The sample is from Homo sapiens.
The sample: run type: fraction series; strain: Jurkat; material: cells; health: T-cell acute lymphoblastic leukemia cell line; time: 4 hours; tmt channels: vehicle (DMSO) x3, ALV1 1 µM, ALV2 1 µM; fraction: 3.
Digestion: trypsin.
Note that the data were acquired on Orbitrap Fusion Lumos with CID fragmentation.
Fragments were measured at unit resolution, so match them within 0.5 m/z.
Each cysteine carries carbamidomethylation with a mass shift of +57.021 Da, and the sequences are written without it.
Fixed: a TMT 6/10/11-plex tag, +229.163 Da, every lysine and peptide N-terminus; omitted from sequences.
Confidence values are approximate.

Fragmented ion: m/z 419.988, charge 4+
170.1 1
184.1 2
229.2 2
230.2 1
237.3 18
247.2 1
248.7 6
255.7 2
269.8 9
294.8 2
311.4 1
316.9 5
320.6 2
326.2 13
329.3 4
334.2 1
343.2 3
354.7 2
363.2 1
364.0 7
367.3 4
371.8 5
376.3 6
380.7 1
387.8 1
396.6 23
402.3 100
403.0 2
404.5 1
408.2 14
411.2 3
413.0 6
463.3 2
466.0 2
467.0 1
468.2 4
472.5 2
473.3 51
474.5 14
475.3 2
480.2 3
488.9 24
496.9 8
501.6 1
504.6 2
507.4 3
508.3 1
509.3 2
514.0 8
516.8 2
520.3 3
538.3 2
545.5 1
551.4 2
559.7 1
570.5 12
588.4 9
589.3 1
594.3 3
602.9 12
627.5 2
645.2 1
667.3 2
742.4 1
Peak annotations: 237.3 [y2++]; 269.8 [b3++]; 326.2 [b7+++ or y7-NH3+++]; 343.2 [b4++]; 367.3 [b1]; 371.8 [b5++]; 376.3 [y1]; 402.3 [b9+++]; 468.2 [y6++]; 473.3 [y2]; 488.9 [b7++]; 496.9 [y7++]; 520.3 [b3-H2O]; 538.3 [b3]; 570.5 [y8++]; 588.4 [y3]; 589.3 [y3 M+1]; 602.9 [b9++]; 627.5 [y9++]; 667.3 [b4-H2O]
Top hit: HGNFGPHLDPK (very high)
Theoretical neutral mass: 1675.9200 Da
Bond coverage: 9 of 10
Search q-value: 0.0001
From protein: Sex comb on midleg-like protein 2 (SCML2, Q9UQR0)
Protein positions: 364-374
Neutral mass: 1675.923 Da
Order not fixed by the main ion series: P6-H7